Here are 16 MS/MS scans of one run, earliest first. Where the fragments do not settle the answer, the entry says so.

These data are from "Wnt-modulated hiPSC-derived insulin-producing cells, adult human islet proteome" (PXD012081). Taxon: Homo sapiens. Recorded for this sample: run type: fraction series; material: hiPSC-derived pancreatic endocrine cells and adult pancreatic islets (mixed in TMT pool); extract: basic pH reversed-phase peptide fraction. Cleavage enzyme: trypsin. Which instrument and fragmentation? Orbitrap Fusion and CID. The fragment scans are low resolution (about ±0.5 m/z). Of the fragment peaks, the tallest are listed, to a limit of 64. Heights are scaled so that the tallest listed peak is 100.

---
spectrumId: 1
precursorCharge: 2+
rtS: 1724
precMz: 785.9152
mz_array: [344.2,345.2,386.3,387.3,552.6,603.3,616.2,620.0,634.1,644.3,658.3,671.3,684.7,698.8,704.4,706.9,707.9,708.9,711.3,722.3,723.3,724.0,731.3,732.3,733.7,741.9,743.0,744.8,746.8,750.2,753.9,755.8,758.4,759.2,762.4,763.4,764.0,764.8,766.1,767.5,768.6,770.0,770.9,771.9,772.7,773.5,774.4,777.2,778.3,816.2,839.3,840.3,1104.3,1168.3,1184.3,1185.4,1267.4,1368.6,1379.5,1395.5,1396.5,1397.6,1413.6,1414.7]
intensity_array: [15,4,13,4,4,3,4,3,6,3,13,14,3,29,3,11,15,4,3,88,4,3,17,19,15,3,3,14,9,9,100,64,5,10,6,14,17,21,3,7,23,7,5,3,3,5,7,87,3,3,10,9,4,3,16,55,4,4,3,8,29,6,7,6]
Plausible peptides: unidentified
Precursor neutral mass: 1569.816 Da

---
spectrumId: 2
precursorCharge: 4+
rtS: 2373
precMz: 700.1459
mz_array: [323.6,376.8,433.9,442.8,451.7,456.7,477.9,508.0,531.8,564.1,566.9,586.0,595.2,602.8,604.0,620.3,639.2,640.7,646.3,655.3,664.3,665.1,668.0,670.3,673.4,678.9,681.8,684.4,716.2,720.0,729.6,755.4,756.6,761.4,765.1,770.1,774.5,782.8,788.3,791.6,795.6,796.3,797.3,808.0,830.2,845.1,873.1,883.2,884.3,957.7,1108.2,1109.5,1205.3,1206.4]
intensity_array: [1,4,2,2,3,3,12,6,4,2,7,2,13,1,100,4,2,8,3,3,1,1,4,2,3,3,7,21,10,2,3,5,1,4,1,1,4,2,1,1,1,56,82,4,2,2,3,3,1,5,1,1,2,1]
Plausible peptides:
* [TMT6plex]-K[TMT6plex]IGQQPQQPGAPPQQ[Deamidated]DYTK[TMT6plex], possible, 45%
* [TMT6plex]-K[TMT6plex]IGQQPQQPGAPPQQDYTK[TMT6plex] selected as M+1, unlikely, 10%
* [TMT6plex]-K[TMT6plex]IGQQ[Deamidated]PQQPGAPPQQDYTK[TMT6plex], unlikely, 10%
* [TMT6plex]-K[TMT6plex]IGQ[Deamidated]QPQQPGAPPQQDYTK[TMT6plex], unlikely, 10%
Precursor neutral mass: 2796.554 Da
Identified fragments (best match): 595.2 -> y8-H2O(2+); 604.0 -> y8(2+); 620.3 -> b7(2+); 640.7 -> y3; 668.0 -> y10(2+); 716.2 -> y11(2+); 761.4 -> b10(2+); 796.3 -> b11(2+)

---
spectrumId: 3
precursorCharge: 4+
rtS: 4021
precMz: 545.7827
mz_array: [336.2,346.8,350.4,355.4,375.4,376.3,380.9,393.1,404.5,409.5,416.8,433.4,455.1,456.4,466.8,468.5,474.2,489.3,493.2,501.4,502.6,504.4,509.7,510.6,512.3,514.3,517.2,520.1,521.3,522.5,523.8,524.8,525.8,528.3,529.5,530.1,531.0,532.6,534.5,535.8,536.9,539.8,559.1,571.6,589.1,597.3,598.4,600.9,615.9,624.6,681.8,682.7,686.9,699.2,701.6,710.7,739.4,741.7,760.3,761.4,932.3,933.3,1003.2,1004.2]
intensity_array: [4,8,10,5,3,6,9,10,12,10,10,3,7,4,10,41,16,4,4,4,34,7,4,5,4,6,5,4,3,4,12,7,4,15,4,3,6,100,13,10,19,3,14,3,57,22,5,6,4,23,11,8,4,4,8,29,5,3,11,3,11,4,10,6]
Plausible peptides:
* [TMT6plex]-FGYYGDALQQDC[Carbamidomethyl]RK[TMT6plex] selected as M+1, confident, 99%
Modified residues: a TMT 6/10/11-plex tag on the N-terminus, carbamidomethylation on C12 and a TMT 6/10/11-plex tag on K14
Calculated monoisotopic mass: 2178.0934 Da
Matched intensity: 63%
From protein: Laminin subunit beta-1 (LAMB1, P07942)
Taxon: Homo sapiens
Precursor neutral mass: 2179.102 Da (M+1 peak)
Identified fragments: 376.3 -> y1; 393.1 -> y7(3+); 404.5 -> y4(2+); 416.8 -> y8(3+); 466.8 -> b6(2+); 468.5 -> y5(2+); 474.2 -> y10(3+); 502.6 -> b7(2+); 528.3 -> y11(3+); 532.6 -> y2 or y6(2+); 559.1 -> b8(2+); 589.1 -> y7(2+); 597.3 -> b3; 598.4 -> b3 iso1; 624.6 -> y8(2+); 681.8 -> y9(2+); 710.7 -> y10(2+); 760.3 -> b4; 761.4 -> b4 iso1; 932.3 -> b6; 933.3 -> b6 iso1

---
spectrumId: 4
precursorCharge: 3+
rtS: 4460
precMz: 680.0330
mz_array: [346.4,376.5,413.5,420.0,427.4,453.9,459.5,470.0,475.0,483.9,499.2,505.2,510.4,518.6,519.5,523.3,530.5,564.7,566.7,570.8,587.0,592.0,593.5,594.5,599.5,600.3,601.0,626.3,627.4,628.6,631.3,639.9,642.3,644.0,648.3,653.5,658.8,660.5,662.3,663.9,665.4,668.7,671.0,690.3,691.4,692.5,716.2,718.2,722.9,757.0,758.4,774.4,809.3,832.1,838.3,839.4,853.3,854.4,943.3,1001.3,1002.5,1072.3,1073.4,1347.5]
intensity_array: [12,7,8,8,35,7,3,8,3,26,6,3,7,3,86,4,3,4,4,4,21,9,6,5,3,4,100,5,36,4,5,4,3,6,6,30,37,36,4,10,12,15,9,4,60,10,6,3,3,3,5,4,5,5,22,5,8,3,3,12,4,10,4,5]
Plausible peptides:
* [TMT6plex]-QVSN[Deamidated]GHIAYFPAM[Oxidation]K[TMT6plex], probable, 90%
Modified residues: a TMT 6/10/11-plex tag on the N-terminus, deamidation on N4, oxidation on M13 and a TMT 6/10/11-plex tag on K14
Calculated monoisotopic mass: 2037.0759 Da
Matched intensity: 59%
From protein: Nck-associated protein 1 (NCKAP1, Q9Y2A7)
Taxon: Homo sapiens
Precursor neutral mass: 2037.077 Da
Identified fragments: 346.4 -> y4(2+); 427.4 -> b6(2+); 483.9 -> b7(2+); 505.2 -> y2-H2O; 519.5 -> b8(2+); 523.3 -> y2; 601.0 -> b9(2+); 653.5 -> y9-NH3(2+); 665.4 -> b10-H2O(2+); 690.3 -> y10(2+); 691.4 -> y4; 692.5 -> y4 iso1; 716.2 -> b5; 722.9 -> b11(2+); 758.4 -> b12(2+); 838.3 -> y5; 839.4 -> y5 iso1; 853.3 -> b6; 854.4 -> b6 iso1; 1001.3 -> y6; 1002.5 -> y6 iso1; 1072.3 -> y7; 1073.4 -> y7 iso1; 1347.5 -> b10

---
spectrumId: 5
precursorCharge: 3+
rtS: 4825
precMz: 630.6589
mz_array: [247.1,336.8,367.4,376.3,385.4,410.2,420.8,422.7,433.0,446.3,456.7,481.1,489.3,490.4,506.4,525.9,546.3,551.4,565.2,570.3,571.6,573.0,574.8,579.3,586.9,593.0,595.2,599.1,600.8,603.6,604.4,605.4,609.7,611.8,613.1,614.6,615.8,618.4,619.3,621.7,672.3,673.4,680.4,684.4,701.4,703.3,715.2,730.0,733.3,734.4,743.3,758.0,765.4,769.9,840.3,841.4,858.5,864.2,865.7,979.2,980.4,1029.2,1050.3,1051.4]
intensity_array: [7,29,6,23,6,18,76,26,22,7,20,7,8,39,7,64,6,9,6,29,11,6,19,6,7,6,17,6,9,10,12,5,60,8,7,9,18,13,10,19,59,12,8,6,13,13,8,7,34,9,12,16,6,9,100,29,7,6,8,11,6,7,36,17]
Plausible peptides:
* [TMT6plex]-QVIYMDAPAPEN[Deamidated]GVR, probable, 90%
Modified residues: a TMT 6/10/11-plex tag on the N-terminus and deamidation on N12
Calculated monoisotopic mass: 1888.9556 Da
Matched intensity: 56%
From protein: Laminin subunit alpha-1 (LAMA1, P25391)
Taxon: Homo sapiens
Precursor neutral mass: 1888.955 Da
Identified fragments: 336.8 -> y6(2+); 420.8 -> y8(2+); 456.7 -> y9(2+); 490.4 -> b6(2+); 525.9 -> b7(2+); 565.2 -> b8-H2O(2+); 570.3 -> b3 or y11-H2O(2+); 574.8 -> b8(2+); 579.3 -> y11(2+); 600.8 -> b9-H2O(2+); 609.7 -> b9(2+); 672.3 -> y6; 673.4 -> y6 iso1; 733.3 -> b4; 734.4 -> b4 iso1; 743.3 -> y7; 840.3 -> y8; 841.4 -> y8 iso1; 858.5 -> b14(2+)

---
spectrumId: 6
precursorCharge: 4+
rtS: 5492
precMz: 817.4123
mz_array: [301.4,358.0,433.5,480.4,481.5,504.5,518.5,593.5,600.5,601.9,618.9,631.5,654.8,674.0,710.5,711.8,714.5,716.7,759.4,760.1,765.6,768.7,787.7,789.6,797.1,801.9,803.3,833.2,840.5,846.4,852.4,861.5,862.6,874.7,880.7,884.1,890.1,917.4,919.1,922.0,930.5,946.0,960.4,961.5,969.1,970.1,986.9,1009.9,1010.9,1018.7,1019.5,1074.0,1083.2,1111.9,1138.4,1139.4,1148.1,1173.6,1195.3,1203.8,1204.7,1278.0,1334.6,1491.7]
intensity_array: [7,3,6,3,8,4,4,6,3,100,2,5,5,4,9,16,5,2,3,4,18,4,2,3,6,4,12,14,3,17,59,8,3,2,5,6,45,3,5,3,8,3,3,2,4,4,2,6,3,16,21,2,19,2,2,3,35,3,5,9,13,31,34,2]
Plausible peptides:
* [TMT6plex]-GGPPGQFHDNAN[Deamidated]GGQNGTVQEIM[Oxidation]IPAGK[TMT6plex], likely, 75%
* [TMT6plex]-GGPPGQFHDN[Deamidated]ANGGQNGTVQEIM[Oxidation]IPAGK[TMT6plex], unlikely, 20%
The peaks do not settle the modification site.
From protein: Far upstream element-binding protein 2 (KHSRP, Q92945)
Taxon: Homo sapiens
Precursor neutral mass: 3265.620 Da
Identified fragments (best match): 301.4 -> y4(2+); 358.0 -> y5(2+); 433.5 -> y2; 601.9 -> y4; 618.9 -> b10(2+); 711.8 -> b12(2+); 714.5 -> y5; 716.7 -> y11(2+); 833.2 -> b15(2+); 890.1 -> b16(2+); 969.1 -> b18(2+); 1018.7 -> b19(2+); 1203.8 -> b22(2+)

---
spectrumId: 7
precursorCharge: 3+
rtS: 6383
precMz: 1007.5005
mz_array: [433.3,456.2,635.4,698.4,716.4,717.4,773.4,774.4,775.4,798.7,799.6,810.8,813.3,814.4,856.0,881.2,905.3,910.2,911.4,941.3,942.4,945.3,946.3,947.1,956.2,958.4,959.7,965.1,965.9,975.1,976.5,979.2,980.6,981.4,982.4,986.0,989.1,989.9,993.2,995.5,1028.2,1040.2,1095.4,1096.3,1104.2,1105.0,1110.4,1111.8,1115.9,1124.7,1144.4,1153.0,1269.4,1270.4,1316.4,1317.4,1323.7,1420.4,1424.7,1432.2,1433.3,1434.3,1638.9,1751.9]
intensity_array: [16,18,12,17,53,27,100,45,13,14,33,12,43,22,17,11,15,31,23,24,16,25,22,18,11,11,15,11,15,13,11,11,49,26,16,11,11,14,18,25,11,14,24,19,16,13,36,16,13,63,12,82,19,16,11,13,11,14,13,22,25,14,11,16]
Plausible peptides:
* [TMT6plex]-IQN[Deamidated]LDQSC[Carbamidomethyl]QGTYIC[Carbamidomethyl]QAHGPWGK[TMT6plex], possible, 40%
* [TMT6plex]-IQNLDQSC[Carbamidomethyl]Q[Deamidated]GTYIC[Carbamidomethyl]QAHGPWGK[TMT6plex], unlikely, 20%
* [TMT6plex]-IQNLDQ[Deamidated]SC[Carbamidomethyl]QGTYIC[Carbamidomethyl]QAHGPWGK[TMT6plex], unlikely, 15%
* [TMT6plex]-IQ[Deamidated]NLDQSC[Carbamidomethyl]QGTYIC[Carbamidomethyl]QAHGPWGK[TMT6plex], unlikely, 5%
The peaks do not settle the modification site.
Precursor neutral mass: 3019.480 Da
Identified fragments (best match): 433.3 -> y2; 635.4 -> y9(2+); 698.4 -> y4-H2O; 716.4 -> y4; 717.4 -> y4 iso1; 773.4 -> y5; 774.4 -> y5 iso1; 810.8 -> b12-H2O(2+); 910.2 -> y6; 911.4 -> y6 iso1; 956.2 -> b14(2+); 1040.2 -> y16(2+); 1104.2 -> y17(2+); 1124.7 -> b17(2+); 1153.0 -> b18(2+); 1269.4 -> y9; 1270.4 -> y9 iso1; 1317.4 -> b9; 1638.9 -> b12; 1751.9 -> b13

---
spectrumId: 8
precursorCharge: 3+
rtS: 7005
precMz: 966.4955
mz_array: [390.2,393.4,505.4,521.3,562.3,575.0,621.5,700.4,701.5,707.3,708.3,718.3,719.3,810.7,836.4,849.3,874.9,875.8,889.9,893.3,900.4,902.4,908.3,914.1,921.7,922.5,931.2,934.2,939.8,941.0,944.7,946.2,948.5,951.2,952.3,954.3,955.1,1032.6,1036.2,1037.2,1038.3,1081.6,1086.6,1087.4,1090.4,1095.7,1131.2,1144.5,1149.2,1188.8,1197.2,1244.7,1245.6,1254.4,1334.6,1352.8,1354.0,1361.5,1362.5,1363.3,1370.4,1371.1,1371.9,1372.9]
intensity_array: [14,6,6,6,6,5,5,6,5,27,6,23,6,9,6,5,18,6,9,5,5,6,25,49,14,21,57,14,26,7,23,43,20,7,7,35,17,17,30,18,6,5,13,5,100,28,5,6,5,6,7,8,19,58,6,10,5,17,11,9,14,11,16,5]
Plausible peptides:
* [TMT6plex]-YQADITDLLK[TMT6plex]EGEEDGRDQSR selected as M+1, confident, 99%
Modified residues: a TMT 6/10/11-plex tag on the N-terminus and a TMT 6/10/11-plex tag on K10
Calculated monoisotopic mass: 2895.4616 Da
Matched intensity: 48%
From protein: Metastasis-associated protein MTA1 (MTA1, Q13330)
Taxon: Homo sapiens
Precursor neutral mass: 2896.465 Da (M+1 peak)
Identified fragments: 390.2 -> y3; 393.4 -> b1; 521.3 -> b2; 700.4 -> y6-H2O; 707.3 -> b4; 708.3 -> b4 iso1; 718.3 -> y6; 719.3 -> y6 iso1; 810.7 -> b10(2+); 874.9 -> b11(2+) or y13(2+); 908.3 -> b20(3+); 921.7 -> b6; 931.2 -> y14(2+); 1032.6 -> b14(2+); 1086.6 -> y17-H2O(2+); 1090.4 -> b15(2+); 1095.7 -> y17(2+); 1188.8 -> y19(2+); 1244.7 -> b9-H2O; 1254.4 -> b18(2+); 1352.8 -> b20-H2O(2+); 1361.5 -> b20(2+)

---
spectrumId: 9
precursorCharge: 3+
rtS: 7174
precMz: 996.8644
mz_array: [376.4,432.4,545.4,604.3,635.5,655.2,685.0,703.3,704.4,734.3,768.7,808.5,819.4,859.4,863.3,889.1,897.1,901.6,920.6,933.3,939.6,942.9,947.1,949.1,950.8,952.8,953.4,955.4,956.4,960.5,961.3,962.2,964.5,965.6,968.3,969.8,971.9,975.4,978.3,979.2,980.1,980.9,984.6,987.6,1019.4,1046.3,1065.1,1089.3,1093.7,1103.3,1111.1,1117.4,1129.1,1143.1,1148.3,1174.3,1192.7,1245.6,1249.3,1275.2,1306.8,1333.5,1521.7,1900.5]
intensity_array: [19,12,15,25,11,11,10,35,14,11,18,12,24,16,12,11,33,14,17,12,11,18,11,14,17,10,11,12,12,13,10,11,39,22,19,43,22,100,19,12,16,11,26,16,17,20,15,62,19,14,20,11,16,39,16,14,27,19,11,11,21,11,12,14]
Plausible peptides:
* [TMT6plex]-EK[TMT6plex]M[Oxidation]FVEEVSTGQEC[Carbamidomethyl]GVVLDK[TMT6plex] selected as M+1, confident, 99%
Modified residues: a TMT 6/10/11-plex tag on the N-terminus, a TMT 6/10/11-plex tag on K2, oxidation on M3, carbamidomethylation on C14 and a TMT 6/10/11-plex tag on K20
Calculated monoisotopic mass: 2986.5600 Da
Matched intensity: 24%
From protein: Alanine--tRNA ligase, cytoplasmic (AARS1, P49588)
Taxon: Homo sapiens
Precursor neutral mass: 2987.571 Da (M+1 peak)
Identified fragments: 376.4 -> y1; 432.4 -> b3(2+); 604.3 -> y3; 703.3 -> y4; 704.4 -> y4 iso1; 859.4 -> y6; 920.6 -> b12(2+); 1019.4 -> y7; 1065.1 -> b14(2+); 1093.7 -> b15(2+); 1143.1 -> b16(2+); 1192.7 -> b17(2+); 1249.3 -> b18(2+); 1333.5 -> y10; 1521.7 -> y12

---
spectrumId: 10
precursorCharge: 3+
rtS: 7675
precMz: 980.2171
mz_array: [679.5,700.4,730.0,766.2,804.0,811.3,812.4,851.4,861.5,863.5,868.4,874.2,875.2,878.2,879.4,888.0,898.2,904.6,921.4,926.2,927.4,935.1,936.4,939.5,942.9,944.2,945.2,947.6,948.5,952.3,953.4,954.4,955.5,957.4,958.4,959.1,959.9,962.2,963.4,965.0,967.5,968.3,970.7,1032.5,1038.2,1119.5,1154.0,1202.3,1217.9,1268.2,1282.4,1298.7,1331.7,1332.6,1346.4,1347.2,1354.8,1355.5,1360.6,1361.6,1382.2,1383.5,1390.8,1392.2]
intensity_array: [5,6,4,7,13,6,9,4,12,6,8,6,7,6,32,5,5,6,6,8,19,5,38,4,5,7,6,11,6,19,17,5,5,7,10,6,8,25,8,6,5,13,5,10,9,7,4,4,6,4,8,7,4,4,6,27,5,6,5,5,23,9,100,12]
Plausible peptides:
* [TMT6plex]-LK[TMT6plex]YPLEEFVK[TMT6plex]ENQQEEAR selected as M+1, confident, 99%
Modified residues: a TMT 6/10/11-plex tag on the N-terminus, a TMT 6/10/11-plex tag on K2 and a TMT 6/10/11-plex tag on K10
Calculated monoisotopic mass: 2936.6216 Da
Matched intensity: 24%
From protein: 4-aminobutyrate aminotransferase, mitochondrial (ABAT, P80404)
Taxon: Homo sapiens
Precursor neutral mass: 2937.629 Da (M+1 peak)
Identified fragments: 700.4 -> b2; 804.0 -> y11(2+); 812.4 -> b14(3+); 863.5 -> b3; 868.4 -> y12(2+); 968.3 -> b10(2+); 1032.5 -> b11(2+); 1038.2 -> y15(2+); 1119.5 -> y16(2+); 1282.4 -> b15(2+); 1331.7 -> b7; 1332.6 -> b7 iso1; 1347.2 -> b16(2+); 1360.6 -> y9; 1361.6 -> y9 iso1; 1382.2 -> b17(2+)

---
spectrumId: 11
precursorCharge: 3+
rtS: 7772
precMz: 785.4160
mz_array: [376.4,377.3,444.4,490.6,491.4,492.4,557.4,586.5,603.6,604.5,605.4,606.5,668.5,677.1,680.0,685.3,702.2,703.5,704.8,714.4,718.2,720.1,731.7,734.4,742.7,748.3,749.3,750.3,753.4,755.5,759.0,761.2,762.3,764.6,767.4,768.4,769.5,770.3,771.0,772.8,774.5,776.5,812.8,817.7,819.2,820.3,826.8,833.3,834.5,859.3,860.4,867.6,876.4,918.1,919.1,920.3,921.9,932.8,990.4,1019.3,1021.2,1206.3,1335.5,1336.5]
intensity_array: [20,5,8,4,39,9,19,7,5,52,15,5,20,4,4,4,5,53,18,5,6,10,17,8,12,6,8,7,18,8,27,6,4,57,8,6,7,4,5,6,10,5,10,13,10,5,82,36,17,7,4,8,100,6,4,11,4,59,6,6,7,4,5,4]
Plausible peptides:
* [TMT6plex]-FVEEVSTGQEC[Carbamidomethyl]GVVLDK[TMT6plex], confident, 99%
Modified residues: a TMT 6/10/11-plex tag on the N-terminus, carbamidomethylation on C11 and a TMT 6/10/11-plex tag on K17
Calculated monoisotopic mass: 2353.2241 Da
Matched intensity: 51%
From protein: Alanine--tRNA ligase, cytoplasmic (AARS1, P49588)
Taxon: Homo sapiens
Precursor neutral mass: 2353.226 Da
Identified fragments: 376.4 -> y1; 491.4 -> y2; 492.4 -> y2 iso1; 604.5 -> y3; 668.5 -> b10(2+); 703.5 -> y4; 734.4 -> b4; 817.7 -> b13-H2O(2+); 826.8 -> b13(2+); 833.3 -> b5; 876.4 -> b14(2+); 932.8 -> b15(2+)

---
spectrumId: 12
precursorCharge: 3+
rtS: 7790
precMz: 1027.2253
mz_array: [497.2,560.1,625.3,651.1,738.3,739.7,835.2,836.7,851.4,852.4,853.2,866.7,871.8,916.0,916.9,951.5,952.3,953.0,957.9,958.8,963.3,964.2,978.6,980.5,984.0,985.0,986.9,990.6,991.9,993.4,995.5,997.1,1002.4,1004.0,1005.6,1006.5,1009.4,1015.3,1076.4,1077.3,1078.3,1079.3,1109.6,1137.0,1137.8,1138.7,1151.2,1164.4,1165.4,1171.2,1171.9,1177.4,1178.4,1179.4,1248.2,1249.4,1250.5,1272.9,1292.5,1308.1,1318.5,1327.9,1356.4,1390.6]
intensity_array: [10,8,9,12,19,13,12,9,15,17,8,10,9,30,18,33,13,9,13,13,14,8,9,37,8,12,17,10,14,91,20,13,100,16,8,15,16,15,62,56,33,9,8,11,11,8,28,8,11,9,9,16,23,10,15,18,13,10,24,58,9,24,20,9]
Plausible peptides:
* [TMT6plex]-HELLLGAGSGPGAGQQQATPGALLQAGPPR selected as M+1, likely, 75%
Precursor neutral mass: 3078.654 Da (M+1 peak)
Identified fragments: 497.2 -> y5; 738.3 -> y7; 835.2 -> b5; 916.0 -> b17(2+); 951.5 -> b18(2+); 957.9 -> y20(2+); 963.3 -> b7; 964.2 -> b7 iso1; 993.4 -> b19-NH3(2+) or b19-H2O(2+); 1002.4 -> b19(2+) or b8-H2O; 1076.4 -> y11; 1164.4 -> b10; 1171.2 -> b23(2+); 1177.4 -> y12; 1292.5 -> y28(2+); 1318.5 -> b12; 1356.4 -> y29(2+)

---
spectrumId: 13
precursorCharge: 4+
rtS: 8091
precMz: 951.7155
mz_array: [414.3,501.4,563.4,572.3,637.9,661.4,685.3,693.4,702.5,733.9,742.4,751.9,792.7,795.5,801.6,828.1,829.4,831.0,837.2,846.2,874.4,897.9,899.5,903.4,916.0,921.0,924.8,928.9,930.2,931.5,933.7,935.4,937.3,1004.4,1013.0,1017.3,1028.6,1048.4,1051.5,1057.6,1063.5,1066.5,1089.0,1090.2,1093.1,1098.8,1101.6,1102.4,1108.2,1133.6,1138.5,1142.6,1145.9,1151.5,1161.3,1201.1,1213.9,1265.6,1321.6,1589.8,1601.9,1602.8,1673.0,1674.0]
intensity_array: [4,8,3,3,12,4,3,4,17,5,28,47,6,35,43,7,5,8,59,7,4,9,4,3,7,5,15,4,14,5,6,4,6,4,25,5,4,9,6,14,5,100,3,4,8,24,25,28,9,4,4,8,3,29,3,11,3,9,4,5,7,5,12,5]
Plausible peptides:
* [TMT6plex]-LASPSGSTSSGLEVVAPEGTSAPGGGP[Oxidation]GTLDDSATIC[Carbamidomethyl]R, likely, 65%
Precursor neutral mass: 3802.833 Da
Identified fragments: 414.3 -> b2; 501.4 -> b3; 637.9 -> b12(2+); 661.4 -> y12(2+); 685.3 -> b5; 702.5 -> b13(2+); 742.4 -> b6; 751.9 -> b14(2+); 795.5 -> y16(2+); 801.6 -> b15(2+) or a7; 829.4 -> b7; 831.0 -> y17(2+); 837.2 -> b16(2+); 874.4 -> y18(2+); 916.0 -> y19-H2O(2+); 924.8 -> y19(2+); 937.3 -> y8; 1057.6 -> y22-H2O(2+); 1063.5 -> b21-H2O(2+); 1066.5 -> y22(2+); 1093.1 -> y23-H2O(2+); 1102.4 -> y23(2+); 1108.2 -> b22(2+); 1142.6 -> y24-H2O(2+); 1151.5 -> y10; 1201.1 -> y25(2+); 1213.9 -> b25(2+); 1265.6 -> y26(2+); 1321.6 -> y12; 1589.8 -> y16; 1601.9 -> b15; 1602.8 -> b15 iso1; 1673.0 -> b16; 1674.0 -> b16 iso1

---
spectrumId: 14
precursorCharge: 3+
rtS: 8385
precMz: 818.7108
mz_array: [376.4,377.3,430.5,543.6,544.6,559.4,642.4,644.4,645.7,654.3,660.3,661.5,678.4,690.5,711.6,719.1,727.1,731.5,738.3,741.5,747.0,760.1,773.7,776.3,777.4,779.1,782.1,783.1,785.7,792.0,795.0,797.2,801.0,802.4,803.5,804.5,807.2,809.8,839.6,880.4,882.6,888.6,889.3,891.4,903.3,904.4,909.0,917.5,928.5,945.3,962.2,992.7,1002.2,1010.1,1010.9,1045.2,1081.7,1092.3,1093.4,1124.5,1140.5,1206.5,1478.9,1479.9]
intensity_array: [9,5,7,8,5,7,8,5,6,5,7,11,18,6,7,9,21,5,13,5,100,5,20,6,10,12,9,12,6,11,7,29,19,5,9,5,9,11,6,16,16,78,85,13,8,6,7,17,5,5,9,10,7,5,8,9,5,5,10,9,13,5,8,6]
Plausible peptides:
* [TMT6plex]-VYINYYDM[Oxidation]NAANVGWNNST, probable, 90%
Modified residues: a TMT 6/10/11-plex tag on the N-terminus and oxidation on M8
Calculated monoisotopic mass: 2453.1161 Da
Matched intensity: 39%
From protein: Macrophage migration inhibitory factor (MIF, P14174)
Taxon: Homo sapiens
Precursor neutral mass: 2453.111 Da
Identified fragments: 660.3 -> y6-H2O; 678.4 -> y6; 711.6 -> b9(2+); 747.0 -> b10(2+); 773.7 -> b11-H2O(2+); 777.4 -> y7; 839.6 -> b12(2+); 882.6 -> b5; 889.3 -> b13(2+); 891.4 -> y8; 917.5 -> b14(2+); 962.2 -> y9; 1010.9 -> b15(2+); 1124.5 -> b17(2+)

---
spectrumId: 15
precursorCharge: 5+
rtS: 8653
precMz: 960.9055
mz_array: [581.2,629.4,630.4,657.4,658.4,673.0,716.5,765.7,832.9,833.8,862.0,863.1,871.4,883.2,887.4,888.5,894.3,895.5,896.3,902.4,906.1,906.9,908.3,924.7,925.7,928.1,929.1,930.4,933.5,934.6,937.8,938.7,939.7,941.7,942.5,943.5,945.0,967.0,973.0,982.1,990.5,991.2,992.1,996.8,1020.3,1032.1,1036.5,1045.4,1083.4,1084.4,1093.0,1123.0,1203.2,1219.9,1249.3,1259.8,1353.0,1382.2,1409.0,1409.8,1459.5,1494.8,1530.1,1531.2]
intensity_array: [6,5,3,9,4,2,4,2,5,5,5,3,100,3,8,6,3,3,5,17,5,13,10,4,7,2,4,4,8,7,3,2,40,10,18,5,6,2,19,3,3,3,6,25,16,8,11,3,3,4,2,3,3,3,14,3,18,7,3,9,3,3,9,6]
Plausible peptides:
* [TMT6plex]-SSDTSSTSPLNSSASQEELHQDEGLVAAPIVSNSEK[TMT6plex]PIAK[TMT6plex] selected as M+2, likely, 75%
* [TMT6plex]-SSDTSSTSPLN[Deamidated]SSASQEELHQDEGLVAAPIVSNSEK[TMT6plex]PIAK[TMT6plex] selected as M+1, unlikely, 5%
Deamidation and a 13C precursor both add about 1 Da.
Precursor neutral mass: 4799.491 Da (M+2 peak)
Identified fragments (best match): 657.4 -> y4; 658.4 -> y4 iso1; 871.4 -> y12(2+); 895.5 -> b7; 906.9 -> y13(2+); 942.5 -> y14(2+); 996.8 -> y5-H2O; 1259.8 -> b22(2+); 1353.0 -> b24(2+); 1530.1 -> b28(2+)

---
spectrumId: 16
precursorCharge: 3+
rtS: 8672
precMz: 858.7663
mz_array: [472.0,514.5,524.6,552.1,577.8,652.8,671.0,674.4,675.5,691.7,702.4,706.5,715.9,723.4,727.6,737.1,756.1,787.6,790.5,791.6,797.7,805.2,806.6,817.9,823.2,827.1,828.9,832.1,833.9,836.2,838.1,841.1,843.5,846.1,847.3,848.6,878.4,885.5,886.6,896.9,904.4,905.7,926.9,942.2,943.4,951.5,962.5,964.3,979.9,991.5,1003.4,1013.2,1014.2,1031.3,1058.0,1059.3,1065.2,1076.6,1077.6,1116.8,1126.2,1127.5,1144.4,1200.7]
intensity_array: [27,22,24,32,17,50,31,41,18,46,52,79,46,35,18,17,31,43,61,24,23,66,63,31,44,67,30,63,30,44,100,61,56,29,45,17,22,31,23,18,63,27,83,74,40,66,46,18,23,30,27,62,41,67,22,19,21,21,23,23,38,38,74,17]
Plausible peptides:
* [TMT6plex]-IGAGYVGGPTC[Carbamidomethyl]SVIAHMC[Carbamidomethyl]PEIR, confident, 99%
Modified residues: a TMT 6/10/11-plex tag on the N-terminus, carbamidomethylation on C11 and carbamidomethylation on C18
Calculated monoisotopic mass: 2573.2756 Da
Matched intensity: 33%
From protein: UDP-glucose 6-dehydrogenase (UGDH, O60701)
Taxon: Homo sapiens
Precursor neutral mass: 2573.277 Da
Identified fragments: 674.4 -> y5; 675.5 -> y5 iso1; 737.1 -> y12(2+); 787.6 -> y13(2+); 790.5 -> b6; 791.6 -> b6 iso1; 805.2 -> y6; 836.2 -> y14(2+); 847.3 -> b7; 885.5 -> b16(2+); 904.4 -> b8; 942.2 -> y7 or y17(2+); 1013.2 -> y8; 1014.2 -> y8 iso1; 1031.3 -> b18(2+); 1116.8 -> y21(2+); 1126.2 -> y9; 1144.4 -> b20(2+); 1200.7 -> b21(2+)